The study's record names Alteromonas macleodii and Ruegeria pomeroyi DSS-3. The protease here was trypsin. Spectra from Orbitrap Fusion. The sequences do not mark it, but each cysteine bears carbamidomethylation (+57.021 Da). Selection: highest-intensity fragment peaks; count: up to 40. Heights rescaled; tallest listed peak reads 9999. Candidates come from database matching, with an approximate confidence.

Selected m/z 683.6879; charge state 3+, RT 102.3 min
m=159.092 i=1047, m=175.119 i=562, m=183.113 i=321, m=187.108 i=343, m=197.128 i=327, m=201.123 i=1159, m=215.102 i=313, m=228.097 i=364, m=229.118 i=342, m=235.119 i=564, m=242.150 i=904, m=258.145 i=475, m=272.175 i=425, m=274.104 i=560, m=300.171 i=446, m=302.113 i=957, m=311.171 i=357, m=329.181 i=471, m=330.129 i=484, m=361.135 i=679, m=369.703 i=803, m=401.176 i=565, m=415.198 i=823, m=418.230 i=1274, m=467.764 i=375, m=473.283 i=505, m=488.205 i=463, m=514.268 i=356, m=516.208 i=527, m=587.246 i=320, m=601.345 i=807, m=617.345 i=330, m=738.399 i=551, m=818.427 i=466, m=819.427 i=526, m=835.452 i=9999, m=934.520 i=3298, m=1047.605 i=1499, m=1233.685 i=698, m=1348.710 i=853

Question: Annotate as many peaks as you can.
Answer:
175.119 → y1
473.283 → y4
601.345 → y5
738.399 → y6
369.703 → y6²⁺
835.452 → y7
418.230 → y7²⁺
934.520 → y8
467.764 → y8²⁺
1047.605 → y9
1233.685 → y10
617.345 → y10²⁺
1348.710 → y11
242.150 → b3
329.181 → b4
818.427 → y7-NH3
311.171 → b4-H2O
183.113 → int(LS-H2O)
187.108 → int(DV-CO)
197.128 → int(VP)
201.123 → int(LS)
215.102 → int(DV)
235.119 → int(PH)
258.145 → int(GLS)
272.175 → int(WI-CO)
274.104 → int(SAD)
300.171 → int(WI)
302.113 → int(DW)
330.129 → int(DVD)
361.135 → int(SSAD)
415.198 → int(DWI)
514.268 → int(VDWI)
516.208 → int(DVDW)
159.092 → immonium W

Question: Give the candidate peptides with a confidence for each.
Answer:
  AGLSSADVDWIVPHQANIR: confident

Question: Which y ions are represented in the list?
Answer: y1, y4, y5, y6, y7, y8, y9, y10 and y11.

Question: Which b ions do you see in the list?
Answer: b3 and b4.